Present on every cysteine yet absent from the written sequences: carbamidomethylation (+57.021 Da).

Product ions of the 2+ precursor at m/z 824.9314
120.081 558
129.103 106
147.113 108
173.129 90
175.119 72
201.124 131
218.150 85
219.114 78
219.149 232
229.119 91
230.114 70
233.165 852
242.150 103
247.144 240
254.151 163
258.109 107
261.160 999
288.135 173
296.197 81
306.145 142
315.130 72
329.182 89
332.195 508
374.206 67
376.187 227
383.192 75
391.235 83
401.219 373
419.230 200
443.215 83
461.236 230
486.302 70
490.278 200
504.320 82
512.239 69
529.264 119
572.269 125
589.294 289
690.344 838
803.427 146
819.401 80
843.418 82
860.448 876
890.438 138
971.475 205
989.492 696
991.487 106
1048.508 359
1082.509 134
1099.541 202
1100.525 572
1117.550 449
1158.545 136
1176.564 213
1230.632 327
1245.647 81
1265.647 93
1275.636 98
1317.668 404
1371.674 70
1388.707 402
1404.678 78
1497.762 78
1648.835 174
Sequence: IFASLQEGITQENAK
Estimated confidence: 99%
Competing matches: -
PTMs: none | Elemental formula: C72H117N19O25 | Precursor mass error: +0.9 ppm | Explained intensity: 74% | Bond coverage: 13 of 14 | Protein match: Nucleotide-binding protein SRIMR7_22155 (SRIMR7_22155, A0ABY3Z4V3) | Location: 93-107 | Organism: Streptomyces rimosus | Order taken from the database: I1-F2
Ions assigned:
| m/z | ion |
|---|---|
| 120.08 | imm. F |
| 129.10 | y1-H2O+ |
| 147.11 | y1+ |
| 201.12 | y2-NH3+ |
| 218.15 | y2+ |
| 219.11 | internal FA |
| 230.11 | internal TQ |
| 233.17 | a2+ |
| 242.15 | internal LQ |
| 258.11 | internal QE |
| 261.16 | b2+ |
| 288.14 | internal FAS-H2O |
| 306.15 | internal FAS |
| 315.13 | internal QEG |
| 329.18 | internal SLQ |
| 332.20 | b3+ |
| 391.24 | a4+ |
| 401.22 | b4-H2O+ |
| 419.23 | b4+ |
| 461.24 | y4+ |
| 572.27 | y5-NH3+ |
| 589.29 | y5+ |
| 690.34 | y6+ |
| 803.43 | y7+ |
| 843.42 | y8-NH3+ |
| 860.45 | y8+ |
| 971.48 | y9-H2O+ |
| 989.49 | y9+ |
| 1099.54 | y10-H2O+ |
| 1100.53 | y10-NH3+ |
| 1117.55 | y10+ |
| 1230.63 | y11+ |
| 1317.67 | b12+ |
| 1371.67 | y13-NH3+ |
| 1388.71 | y13+ |

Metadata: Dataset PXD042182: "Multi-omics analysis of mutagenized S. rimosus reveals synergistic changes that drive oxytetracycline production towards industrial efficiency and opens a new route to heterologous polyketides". The sample analysed here came from Streptomyces rimosus subsp. rimosus. Conditions of this sample: material: cells. Enzyme used for proteolysis: trypsin. Tandem mass spectra were obtained on Q Exactive HF. These are deconvoluted peaks, so an ion of higher charge, the precursor included, can appear at its 1+ m/z.